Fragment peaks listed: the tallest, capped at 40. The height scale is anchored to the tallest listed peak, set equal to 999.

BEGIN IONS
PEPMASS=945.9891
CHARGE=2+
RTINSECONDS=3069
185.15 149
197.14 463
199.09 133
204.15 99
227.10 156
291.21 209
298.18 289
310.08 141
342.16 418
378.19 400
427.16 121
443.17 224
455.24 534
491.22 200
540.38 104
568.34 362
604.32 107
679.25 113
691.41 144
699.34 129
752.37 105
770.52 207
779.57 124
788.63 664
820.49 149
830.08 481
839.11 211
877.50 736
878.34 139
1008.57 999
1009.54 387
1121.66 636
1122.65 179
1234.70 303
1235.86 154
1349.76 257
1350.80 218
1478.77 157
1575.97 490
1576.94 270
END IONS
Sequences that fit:
1. ITTPEDLIMGESLLSSGK (prob. 99%)
Modifications: none
Calculated monoisotopic mass: 1889.9656 Da
Precursor error: -1.0 ppm
Explained intensity: 77%
Backbone bonds with an ion: 15 of 17
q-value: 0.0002
Observed mass: 1889.964 Da
Stretches of unproven order: I1-T2, G17-K18
Peak assignments: 197.14: b2-H2O, 204.15: y2, 291.21: y3, 298.18: b3-H2O, 378.19: y4, 491.22: y5, 604.32: y6, 691.41: y7, 752.37: b7-H2O, 770.52: b7, 779.57: y15-H2O^2+, 788.63: y15^2+, 820.49: y8, 830.08: y16-H2O^2+, 839.11: y16^2+, 877.50: y9, 878.34: y9 13C, 1008.57: y10, 1009.54: y10 13C, 1121.66: y11, 1122.65: y11 13C, 1234.70: y12, 1235.86: y12 13C, 1349.76: y13, 1350.80: y13 13C, 1478.77: y14, 1575.97: y15, 1576.94: y15 13C

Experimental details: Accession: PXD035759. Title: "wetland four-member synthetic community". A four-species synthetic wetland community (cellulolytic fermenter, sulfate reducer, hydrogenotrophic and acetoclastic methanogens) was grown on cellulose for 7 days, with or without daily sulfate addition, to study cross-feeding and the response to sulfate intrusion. The sample: organism: Ruminiclostridium cellulolyticum + Desulfovibrio vulgaris + Methanospirillum hungatei + Methanosaeta concilii; strain: H10 + Hildenborough + JF-1 + GP6; material: cells (quad-culture cell pellet); medium: modified VM medium with 10 g/L cellulose. Peptides were generated by digestion with trypsin. Peptides were fragmented with HCD and the spectra were recorded on LTQ Orbitrap Elite. MS2 resolution: low (0.5 m/z tolerance).